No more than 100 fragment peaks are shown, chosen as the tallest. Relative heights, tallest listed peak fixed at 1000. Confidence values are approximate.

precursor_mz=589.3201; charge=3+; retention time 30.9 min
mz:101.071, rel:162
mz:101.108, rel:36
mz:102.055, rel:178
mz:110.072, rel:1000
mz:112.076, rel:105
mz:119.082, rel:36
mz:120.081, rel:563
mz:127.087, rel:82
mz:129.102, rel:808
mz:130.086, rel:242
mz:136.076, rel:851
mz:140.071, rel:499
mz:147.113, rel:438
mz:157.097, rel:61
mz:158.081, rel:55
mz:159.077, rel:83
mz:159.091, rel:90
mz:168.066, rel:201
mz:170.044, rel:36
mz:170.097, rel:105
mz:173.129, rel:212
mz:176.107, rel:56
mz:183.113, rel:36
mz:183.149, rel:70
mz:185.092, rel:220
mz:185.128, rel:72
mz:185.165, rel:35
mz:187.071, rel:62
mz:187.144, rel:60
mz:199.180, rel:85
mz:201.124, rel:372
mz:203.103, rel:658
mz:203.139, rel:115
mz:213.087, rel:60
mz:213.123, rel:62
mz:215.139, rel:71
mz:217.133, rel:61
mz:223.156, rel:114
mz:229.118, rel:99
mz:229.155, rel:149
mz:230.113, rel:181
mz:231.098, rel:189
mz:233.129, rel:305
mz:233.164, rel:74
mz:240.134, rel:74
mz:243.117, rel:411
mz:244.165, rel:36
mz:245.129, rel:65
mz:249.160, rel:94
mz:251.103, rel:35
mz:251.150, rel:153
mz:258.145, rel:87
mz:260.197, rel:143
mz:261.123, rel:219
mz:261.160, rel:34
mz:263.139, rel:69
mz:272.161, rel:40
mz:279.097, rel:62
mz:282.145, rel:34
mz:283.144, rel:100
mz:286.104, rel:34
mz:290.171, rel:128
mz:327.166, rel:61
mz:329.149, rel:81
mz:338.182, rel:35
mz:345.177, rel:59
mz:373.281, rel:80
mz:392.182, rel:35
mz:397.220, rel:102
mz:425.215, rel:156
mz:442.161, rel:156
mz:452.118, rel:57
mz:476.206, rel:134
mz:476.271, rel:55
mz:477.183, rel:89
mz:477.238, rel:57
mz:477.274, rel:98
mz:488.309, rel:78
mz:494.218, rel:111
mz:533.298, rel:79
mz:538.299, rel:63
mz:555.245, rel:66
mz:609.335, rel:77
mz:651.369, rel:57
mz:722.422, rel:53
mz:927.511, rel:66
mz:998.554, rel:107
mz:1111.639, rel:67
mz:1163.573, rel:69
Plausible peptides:
- TESSIHLALYYDLIK	99%
PTMs: none | Error: +4.9 ppm | Share of listed intensity explained: 43% | Backbone bonds with an ion: 9 of 14 | Order not fixed by the main ion series: T1-E2, S3-H6, L9-Y10
Peaks accounted for: 101.108 immonium K | 102.055 immonium E | 110.072 immonium H | 129.102 y1-H2O | 130.086 y1-NH3 | 136.076 immonium Y | 147.113 y1 | 187.144 y3(2+) | 203.103 a2 | 213.087 b2-H2O | 231.098 b2 | 260.197 y2 | 338.182 int(SIH) | 373.281 y3 | 392.182 int(YDL) | 425.215 int(SSIH) | 442.161 int(YYD) | 488.309 y4 | 555.245 int(LYYD) | 651.369 y5 | 927.511 y7 | 998.554 y8 | 1111.639 y9

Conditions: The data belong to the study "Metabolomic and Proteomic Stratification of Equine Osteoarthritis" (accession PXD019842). The sample was prepared from Equus caballus. Conditions of this sample: material: synovial fluid; extract: ProteoMiner depleted. Enzyme used for proteolysis: trypsin. What were the spectra measured on? Q Exactive.